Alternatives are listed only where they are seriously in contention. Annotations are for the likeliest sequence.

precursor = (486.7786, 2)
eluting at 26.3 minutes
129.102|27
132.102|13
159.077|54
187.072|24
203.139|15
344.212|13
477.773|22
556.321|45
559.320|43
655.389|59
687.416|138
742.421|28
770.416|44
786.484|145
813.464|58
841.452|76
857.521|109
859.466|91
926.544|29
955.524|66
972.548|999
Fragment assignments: y1+ +L = 132.10, y2+ +A = 203.14, y5+ +REA = 559.32, y6+ +K = 687.42, y6++ = 344.21, y7+ +V = 786.48, y8+ +A = 857.52, b2+ +DA = 187.07, b7+ = 770.42, b8+ +A = 841.45, a2+ = 159.08, a7+ = 742.42, a8+ = 813.46, p-H2O++ = 477.77, p+ = 972.55
Peptide call: DAVKREAAL
Assignment confidence: 99%
Runners-up: n/a
Elemental formula: C41H73N13O14
Precursor mass error: +2.7 ppm
Matched intensity: 85%
Backbone bonds with an ion: 6 of 8
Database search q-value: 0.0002
Protein's organism: Homo sapiens

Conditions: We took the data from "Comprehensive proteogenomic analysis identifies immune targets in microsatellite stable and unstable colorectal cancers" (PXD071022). Species of origin: Homo sapiens. Sample conditions: material: primary tumor tissue (colon); clinical group: colorectal adenocarcinoma; extract: HLA class I peptides (W6/32 immunoprecipitation). A protease was not used on the sample before the peptides were measured. Recorded on Orbitrap Ascend.